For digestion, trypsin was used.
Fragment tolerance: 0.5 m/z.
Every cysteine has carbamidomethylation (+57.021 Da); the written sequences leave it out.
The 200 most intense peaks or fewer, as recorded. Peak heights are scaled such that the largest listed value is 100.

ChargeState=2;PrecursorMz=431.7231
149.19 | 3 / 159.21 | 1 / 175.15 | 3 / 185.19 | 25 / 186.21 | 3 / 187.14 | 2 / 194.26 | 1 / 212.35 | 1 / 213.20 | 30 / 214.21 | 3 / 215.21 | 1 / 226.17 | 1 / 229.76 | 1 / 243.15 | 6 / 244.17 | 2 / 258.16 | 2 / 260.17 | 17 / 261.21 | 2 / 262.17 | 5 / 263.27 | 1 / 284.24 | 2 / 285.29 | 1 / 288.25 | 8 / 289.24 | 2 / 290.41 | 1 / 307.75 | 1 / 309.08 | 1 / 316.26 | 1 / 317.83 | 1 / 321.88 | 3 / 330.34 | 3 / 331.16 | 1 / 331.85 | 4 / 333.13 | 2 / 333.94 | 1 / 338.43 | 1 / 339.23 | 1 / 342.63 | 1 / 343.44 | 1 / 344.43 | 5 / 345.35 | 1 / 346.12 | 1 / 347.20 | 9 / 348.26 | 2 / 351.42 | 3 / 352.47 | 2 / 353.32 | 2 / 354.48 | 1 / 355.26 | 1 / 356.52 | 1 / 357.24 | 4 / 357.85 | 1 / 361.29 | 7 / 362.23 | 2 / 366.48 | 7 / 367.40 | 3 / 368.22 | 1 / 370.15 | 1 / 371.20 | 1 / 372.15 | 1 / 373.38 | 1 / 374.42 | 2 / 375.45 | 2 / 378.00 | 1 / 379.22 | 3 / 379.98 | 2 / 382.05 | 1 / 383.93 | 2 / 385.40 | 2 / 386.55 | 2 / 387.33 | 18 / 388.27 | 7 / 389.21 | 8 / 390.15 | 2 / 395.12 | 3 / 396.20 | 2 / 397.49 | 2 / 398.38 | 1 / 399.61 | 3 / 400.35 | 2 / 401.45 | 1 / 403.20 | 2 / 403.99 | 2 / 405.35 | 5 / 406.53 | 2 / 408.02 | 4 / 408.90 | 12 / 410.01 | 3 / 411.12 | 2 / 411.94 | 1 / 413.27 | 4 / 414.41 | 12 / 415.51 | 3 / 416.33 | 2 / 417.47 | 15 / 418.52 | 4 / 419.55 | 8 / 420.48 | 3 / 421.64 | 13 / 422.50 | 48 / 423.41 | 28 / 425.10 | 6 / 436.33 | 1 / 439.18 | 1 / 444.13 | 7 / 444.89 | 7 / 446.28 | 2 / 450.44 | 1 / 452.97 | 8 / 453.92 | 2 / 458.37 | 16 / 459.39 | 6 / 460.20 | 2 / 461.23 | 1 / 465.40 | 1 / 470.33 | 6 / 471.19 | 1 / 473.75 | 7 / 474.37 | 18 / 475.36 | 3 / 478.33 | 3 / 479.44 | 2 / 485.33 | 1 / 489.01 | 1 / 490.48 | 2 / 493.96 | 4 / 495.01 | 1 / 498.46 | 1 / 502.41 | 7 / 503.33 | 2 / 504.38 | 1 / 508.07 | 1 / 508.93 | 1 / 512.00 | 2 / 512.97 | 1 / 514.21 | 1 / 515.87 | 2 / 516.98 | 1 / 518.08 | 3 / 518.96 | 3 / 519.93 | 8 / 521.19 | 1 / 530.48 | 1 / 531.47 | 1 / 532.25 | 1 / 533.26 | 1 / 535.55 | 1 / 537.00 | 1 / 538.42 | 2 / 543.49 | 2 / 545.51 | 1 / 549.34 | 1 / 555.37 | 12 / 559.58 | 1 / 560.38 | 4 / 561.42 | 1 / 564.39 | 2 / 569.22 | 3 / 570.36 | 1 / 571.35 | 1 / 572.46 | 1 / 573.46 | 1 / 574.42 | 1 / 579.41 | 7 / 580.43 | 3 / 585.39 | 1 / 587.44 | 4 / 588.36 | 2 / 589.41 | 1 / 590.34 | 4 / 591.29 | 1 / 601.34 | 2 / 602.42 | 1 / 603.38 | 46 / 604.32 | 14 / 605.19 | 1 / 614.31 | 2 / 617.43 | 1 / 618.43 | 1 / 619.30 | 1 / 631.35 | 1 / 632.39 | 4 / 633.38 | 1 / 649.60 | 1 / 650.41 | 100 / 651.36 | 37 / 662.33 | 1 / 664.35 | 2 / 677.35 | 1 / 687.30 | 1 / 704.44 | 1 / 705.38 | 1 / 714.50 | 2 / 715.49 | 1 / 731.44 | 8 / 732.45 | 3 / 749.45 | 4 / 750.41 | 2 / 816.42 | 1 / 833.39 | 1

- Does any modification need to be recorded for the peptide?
  No reportable modification.

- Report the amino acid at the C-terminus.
  Arginine, written R.

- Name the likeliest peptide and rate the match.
  #1 MQELVSR - 99%

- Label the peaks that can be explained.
  175.15 → y1
243.15 → b2-NH3
260.17 → b2
262.17 → y2
389.21 → b3
390.15 → b3 iso1
422.50 → precursor-H2O 2+
474.37 → y4
475.36 → y4 iso1
603.38 → y5
604.32 → y5 iso1
731.44 → y6
732.45 → y6 iso1

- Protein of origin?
  V-type proton ATPase subunit C (CHLRE_06g250250v5, A8HYU2), residues 121 to 127.